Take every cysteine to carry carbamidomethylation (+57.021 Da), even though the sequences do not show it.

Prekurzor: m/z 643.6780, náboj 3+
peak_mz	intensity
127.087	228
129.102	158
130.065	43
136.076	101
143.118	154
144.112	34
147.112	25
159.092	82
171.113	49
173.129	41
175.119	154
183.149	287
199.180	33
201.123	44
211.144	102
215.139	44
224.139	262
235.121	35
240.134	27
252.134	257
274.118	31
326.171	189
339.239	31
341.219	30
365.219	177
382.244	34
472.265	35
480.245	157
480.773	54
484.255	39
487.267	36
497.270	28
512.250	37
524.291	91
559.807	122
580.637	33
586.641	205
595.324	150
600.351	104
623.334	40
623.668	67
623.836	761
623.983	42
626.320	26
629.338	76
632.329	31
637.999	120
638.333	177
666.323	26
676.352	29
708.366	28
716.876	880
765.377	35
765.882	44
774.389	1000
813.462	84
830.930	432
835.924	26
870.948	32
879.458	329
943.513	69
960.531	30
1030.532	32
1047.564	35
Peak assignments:
143.12 internal AV-CO
144.11 a1
159.09 immonium W
171.11 internal AV
175.12 y1
183.15 internal PI-CO
211.14 internal PI
240.13 b4-H2O++
252.13 b2-NH3
326.17 internal PID
365.22 b3-NH3
382.24 b3
480.25 b4-NH3
480.77 y8++
497.27 b4
512.25 internal PIDW
524.29 y9++
559.81 y10++
586.64 y16+++
595.32 y11++
623.84 y12++
638.00 parent-NH3+++
638.33 parent-NH3+++ isotope
666.32 b5-NH3
676.35 y5-NH3
708.37 y13-NH3++
716.88 y13++
765.38 y14-H2O++
765.88 y14-NH3++
774.39 y14++
830.93 y15++
870.95 y16-NH3++
879.46 y16++
943.51 y8-NH3
960.53 y8
1047.56 y9
Ranked matches:
1. K[Carbamyl]PIDWGAASPAVQSFRR: 0.85
Mods: carbamylation on K1
Molecular formula: C86H133N27O24
Matched intensity: 78%
Bonds covered: 10 of 16
From protein: Gamma-crystallin S (CRYGS, P22914)
Precursor neutral mass: 1928.012 Da
Order not shown by the fragments: P10-R16

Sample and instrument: The sample under study is from Homo sapiens. Experimental condition: material: lens fiber cells; extract: urea-insoluble fraction; lens region: cortex. Protease used: trypsin. Spectra were recorded on Q Exactive using HCD fragmentation.